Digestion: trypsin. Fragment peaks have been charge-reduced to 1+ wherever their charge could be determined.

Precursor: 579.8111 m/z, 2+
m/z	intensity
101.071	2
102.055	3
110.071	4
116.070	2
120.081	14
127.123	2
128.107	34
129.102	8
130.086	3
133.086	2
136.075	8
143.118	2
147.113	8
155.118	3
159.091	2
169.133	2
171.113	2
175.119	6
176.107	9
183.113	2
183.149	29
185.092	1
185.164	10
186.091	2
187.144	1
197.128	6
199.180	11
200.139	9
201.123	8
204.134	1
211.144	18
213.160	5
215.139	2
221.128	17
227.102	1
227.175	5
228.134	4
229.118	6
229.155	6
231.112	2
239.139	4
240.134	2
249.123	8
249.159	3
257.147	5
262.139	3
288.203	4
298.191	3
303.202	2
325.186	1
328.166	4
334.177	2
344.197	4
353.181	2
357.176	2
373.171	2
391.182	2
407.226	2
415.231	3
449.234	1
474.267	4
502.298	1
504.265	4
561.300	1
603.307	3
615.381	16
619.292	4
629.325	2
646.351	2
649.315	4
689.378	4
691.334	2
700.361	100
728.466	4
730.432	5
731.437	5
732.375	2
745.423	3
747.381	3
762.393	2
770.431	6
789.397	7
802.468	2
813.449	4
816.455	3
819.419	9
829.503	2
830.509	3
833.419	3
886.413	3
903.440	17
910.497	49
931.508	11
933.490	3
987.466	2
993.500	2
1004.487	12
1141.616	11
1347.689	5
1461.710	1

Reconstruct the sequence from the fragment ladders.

With a charge of 2+, the precursor at m/z 579.8111 amounts to 1157.608 Da as a neutral molecule.

y ladder, read from the C-terminal end, beginning with water plus a proton (19.018):
y1 175.119: +156.101 = R
y2 288.203: +113.084 = L/I
y ion 474.267: +186.064 = maybe W, or A + D, or E + G; order not shown
y ion 603.307: +129.040 = E
y ion 700.361: +97.054 = P
y ion 813.449: +113.088 = L/I
y ion 910.497: +97.048 = P
Between the last y ion and the whole peptide (MH+): 248.12 = maybe F + T; order not shown

Sequence with mass gaps: (248.12 Da)PLPE(186.064 Da)LR. L stands for leucine or isoleucine, which have the same mass.

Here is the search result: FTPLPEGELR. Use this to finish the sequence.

248.12 = FT (calculated 248.116)
186.064 = GE (calculated 186.064)
The peptide's calculated mass is 1157.608 Da.

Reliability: 99%
Explained peaks: 700.361 = y_6 | 910.497 = y_8 | 221.128 = a_2 | 120.081 = immonium F | 249.123 = b_2 | 175.119 = y_1 | 813.449 = y_7 | 474.267 = y_4 | 288.203 = y_2 | 328.166 = b_3-18 | 603.307 = y_5 | 102.055 = immonium E | 231.112 = b_2-18 | 407.226 = y_7(2+)